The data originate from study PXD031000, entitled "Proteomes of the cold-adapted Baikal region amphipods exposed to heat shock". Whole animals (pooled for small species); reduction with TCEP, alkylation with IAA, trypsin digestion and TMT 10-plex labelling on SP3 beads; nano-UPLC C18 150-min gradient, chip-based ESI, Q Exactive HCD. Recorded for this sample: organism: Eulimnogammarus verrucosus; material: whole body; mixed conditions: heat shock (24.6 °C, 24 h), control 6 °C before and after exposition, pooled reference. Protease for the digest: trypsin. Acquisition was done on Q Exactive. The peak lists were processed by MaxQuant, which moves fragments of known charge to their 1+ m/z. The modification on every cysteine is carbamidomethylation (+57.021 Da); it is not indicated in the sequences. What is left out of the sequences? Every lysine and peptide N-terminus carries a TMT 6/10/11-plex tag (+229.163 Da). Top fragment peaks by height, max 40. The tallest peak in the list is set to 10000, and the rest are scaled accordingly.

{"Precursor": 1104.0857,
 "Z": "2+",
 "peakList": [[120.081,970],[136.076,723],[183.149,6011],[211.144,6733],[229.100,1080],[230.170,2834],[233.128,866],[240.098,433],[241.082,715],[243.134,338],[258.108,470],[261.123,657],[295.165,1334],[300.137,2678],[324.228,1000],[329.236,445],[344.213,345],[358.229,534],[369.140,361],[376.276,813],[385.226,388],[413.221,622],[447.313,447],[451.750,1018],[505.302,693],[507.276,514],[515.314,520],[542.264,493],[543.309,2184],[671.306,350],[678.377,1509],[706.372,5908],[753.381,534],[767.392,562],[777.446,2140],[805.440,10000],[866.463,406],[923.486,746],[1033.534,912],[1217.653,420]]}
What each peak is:
295.165	y2 +IY
505.302	y4 +PI
358.229	b1 +Q
543.309	b3 +GQ
706.372	b4 +Y
805.440	b5 +V
1033.534	b7 +PM
1217.653	b9 +AI
515.314	a3
678.377	a4
777.446	a5
300.137	internal PMA
324.228	internal PII
413.221	internal PMAI
542.264	internal PMAIE
671.306	internal PMAIEE
136.076	imm Y
230.170	intact tag
Possible peptides:
1) QGQYVPMAIEEQVPIIY (confident)
PTMs: only the fixed ones; Observed mass: 2206.157 Da; Order not shown by the fragments: G2-Q3, P6-M7, A8-I9, E10-V13, P14-I15, I16-Y17